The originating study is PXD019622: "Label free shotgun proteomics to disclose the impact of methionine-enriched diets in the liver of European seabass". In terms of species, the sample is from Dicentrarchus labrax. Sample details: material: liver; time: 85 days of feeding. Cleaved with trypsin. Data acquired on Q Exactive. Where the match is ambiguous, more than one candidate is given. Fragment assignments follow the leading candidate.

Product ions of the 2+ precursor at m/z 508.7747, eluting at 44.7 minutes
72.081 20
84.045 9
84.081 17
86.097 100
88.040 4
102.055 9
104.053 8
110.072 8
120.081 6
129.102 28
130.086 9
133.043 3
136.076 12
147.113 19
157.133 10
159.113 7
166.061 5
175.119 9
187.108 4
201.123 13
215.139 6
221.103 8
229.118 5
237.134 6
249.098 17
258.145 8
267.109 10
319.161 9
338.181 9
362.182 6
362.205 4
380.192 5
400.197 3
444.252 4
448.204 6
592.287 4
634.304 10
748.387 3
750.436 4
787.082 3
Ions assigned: {"84.05": "E-18 immonium", "84.08": "K-17 immonium", "86.10": "L/I immonium", "102.06": "a1", "110.07": "H immonium", "120.08": "F immonium", "129.10": "y1-18", "130.09": "y1-17", "147.11": "y1", "215.14": "internal-TL", "237.13": "y4-17^2", "249.10": "b2-18", "258.15": "y2-18", "267.11": "b2", "362.18": "b3-18", "362.21": "internal-LFT", "380.19": "b3", "444.25": "y7^2", "750.44": "y6"}
Interpretation: EHLFTLEK (prob. 0.95)
Molecular formula: C47H73N11O14
Error: +1.0 ppm
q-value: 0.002
Organism: Dicentrarchus labrax
Measured neutral mass: 1015.535 Da
Residues the ladder does not order: F4-E7